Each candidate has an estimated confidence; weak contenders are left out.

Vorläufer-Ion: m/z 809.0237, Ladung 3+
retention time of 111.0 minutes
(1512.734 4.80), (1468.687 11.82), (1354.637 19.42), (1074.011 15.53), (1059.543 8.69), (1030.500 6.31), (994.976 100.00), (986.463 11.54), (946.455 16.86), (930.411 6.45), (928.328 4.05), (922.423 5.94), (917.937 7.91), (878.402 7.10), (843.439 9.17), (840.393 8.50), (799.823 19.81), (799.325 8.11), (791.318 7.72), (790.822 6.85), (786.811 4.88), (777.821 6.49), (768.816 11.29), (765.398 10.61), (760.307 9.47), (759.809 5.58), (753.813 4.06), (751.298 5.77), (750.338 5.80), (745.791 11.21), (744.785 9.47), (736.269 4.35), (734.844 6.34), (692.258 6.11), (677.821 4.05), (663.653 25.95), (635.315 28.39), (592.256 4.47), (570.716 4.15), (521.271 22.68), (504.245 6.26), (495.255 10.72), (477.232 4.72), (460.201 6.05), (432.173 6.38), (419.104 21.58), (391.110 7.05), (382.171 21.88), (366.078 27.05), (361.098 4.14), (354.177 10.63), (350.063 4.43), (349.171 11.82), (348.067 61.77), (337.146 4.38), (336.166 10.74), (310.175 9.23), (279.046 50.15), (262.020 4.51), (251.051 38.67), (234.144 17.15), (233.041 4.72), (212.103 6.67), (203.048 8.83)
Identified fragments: 212.10 -> NP internal, 251.05 -> a2, 279.05 -> b2, 310.18 -> y2, 348.07 -> b3-H2O, 361.10 -> PGC[+45.9877]G internal, 366.08 -> b3, 419.10 -> b4-H2O, 504.25 -> y4-NH3, 521.27 -> y4, 635.32 -> y5, 750.34 -> y6, 765.40 -> y12^2, 843.44 -> y14^2, 917.94 -> y15^2, 946.46 -> y16^2, 986.46 -> y17-NH3^2, 994.98 -> y17^2, 1030.50 -> y18^2, 1059.54 -> y9, 1074.01 -> y19^2
Match: C[+45.9877]ESAPGC[+45.9877]GVWQRPVIDNPNYK
Confidence: confident
Modified residues: methylthio (MMTS) blocking on C1 and methylthio (MMTS) blocking on C7; Formula: C103H157N29O31S4; Calculated mass: 2424.0483 Da; Backbone bonds with an ion: 12 of 20; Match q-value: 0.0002; Protein match: Calnexin (CANX, P27824); Protein positions: 360-380; Order not shown by the fragments: C1-E2, G8-V9, W10-R12, P13-I15, P18-N19, Y20-K21

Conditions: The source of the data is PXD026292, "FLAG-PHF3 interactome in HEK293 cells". The sample material stems from Homo sapiens. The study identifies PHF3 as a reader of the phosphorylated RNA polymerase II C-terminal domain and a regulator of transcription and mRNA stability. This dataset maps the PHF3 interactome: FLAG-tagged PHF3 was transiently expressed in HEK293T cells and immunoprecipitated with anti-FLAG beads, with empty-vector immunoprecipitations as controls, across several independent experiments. The sample: strain: HEK293T; material: cells (anti-FLAG immunoprecipitate); time: 48 h after transfection. Peptides were generated by digestion with trypsin. The instrument in this experiment was Q Exactive; ions were fragmented by HCD.